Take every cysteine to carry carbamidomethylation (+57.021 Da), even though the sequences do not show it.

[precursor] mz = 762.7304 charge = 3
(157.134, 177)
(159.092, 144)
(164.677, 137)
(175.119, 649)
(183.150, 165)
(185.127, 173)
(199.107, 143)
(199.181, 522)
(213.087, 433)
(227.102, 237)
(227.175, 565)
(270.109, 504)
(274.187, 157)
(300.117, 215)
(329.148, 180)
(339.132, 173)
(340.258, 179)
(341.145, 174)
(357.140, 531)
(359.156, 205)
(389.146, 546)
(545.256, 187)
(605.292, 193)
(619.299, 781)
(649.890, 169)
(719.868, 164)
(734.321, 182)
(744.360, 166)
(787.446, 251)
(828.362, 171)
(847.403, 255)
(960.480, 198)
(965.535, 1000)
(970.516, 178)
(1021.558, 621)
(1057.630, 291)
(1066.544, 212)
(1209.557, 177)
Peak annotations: 965.535 (y16^2+) | 619.299 (y5) | 175.119 (y1) | 227.175 (LL internal) | 357.140 (b4) | 199.181 (LL-CO internal) | 270.109 (b3) | 213.087 (PD internal) | 847.403 (y7) | 300.117 (PDS internal) | 1066.544 (y18^2+) | 359.156 (y6-NH3^2+) | 960.480 (y8) | 734.321 (y6) | 329.148 (a4) | 339.132 (b4-H2O)
Match: GPDSPLLQRPQHLIDQGQMR
Certainty: 90%
PTMs: none; Theoretical neutral mass: 2285.1699 Da; Share of listed intensity explained: 58%; Cleavages seen: 8 of 19; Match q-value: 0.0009; Taxon: Mus musculus

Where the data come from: Sample from Mus musculus. Sample details: material: whole brain lysate immunoprecipitate; treatment: anti-Gαo IP, GDP; dose: 100 µM nucleotide; extract: gel plug in-gel tryptic digest. For digestion, trypsin was used. Spectra from Q Exactive Plus.